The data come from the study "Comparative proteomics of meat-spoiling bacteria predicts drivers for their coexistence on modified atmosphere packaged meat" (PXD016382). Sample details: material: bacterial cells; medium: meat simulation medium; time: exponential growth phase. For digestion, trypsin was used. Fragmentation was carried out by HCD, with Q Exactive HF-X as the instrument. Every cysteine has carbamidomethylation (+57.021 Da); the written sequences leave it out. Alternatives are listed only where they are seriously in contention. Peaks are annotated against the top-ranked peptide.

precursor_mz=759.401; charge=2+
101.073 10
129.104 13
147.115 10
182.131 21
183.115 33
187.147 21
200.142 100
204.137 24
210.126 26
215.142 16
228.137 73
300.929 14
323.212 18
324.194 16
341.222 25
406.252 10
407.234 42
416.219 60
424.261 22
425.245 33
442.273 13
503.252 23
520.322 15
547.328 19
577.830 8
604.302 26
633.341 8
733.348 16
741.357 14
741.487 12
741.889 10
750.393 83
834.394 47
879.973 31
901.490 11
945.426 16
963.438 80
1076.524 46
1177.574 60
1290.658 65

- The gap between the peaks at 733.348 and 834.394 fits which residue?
  It works out to 101.046, which fits threonine (T) (residue mass 101.048).

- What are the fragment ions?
  - y1+, 147.12
- y2+, 204.14
- y4+, 416.22
- y5+, 503.25
- y6+, 604.30
- y7+, 733.35
- y8+, 834.39
- y9+, 963.44
- y10+, 1076.52
- y11+, 1177.57
- y12+, 1290.66
- b2+, 228.14
- b3+, 341.22
- b4+, 442.27
- y1-H2O+, 129.10
- y9-H2O+, 945.43
- b2-H2O+, 210.13
- b3-H2O+, 323.21
- b3-NH3+, 324.19
- b4-H2O+, 424.26
- b4-NH3+, 425.25
- a1+, 101.07
- a2+, 200.14
- parent-H2O++, 750.39
- internal-LT-CO, 187.15
- internal-LT, 215.14

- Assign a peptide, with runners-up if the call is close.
  #1 QVLTIETETSPDGK, high

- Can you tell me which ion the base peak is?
  The peak at m/z 200.142 belongs to a2+, i.e. the first 2 residues (QV), charge 1+, minus CO.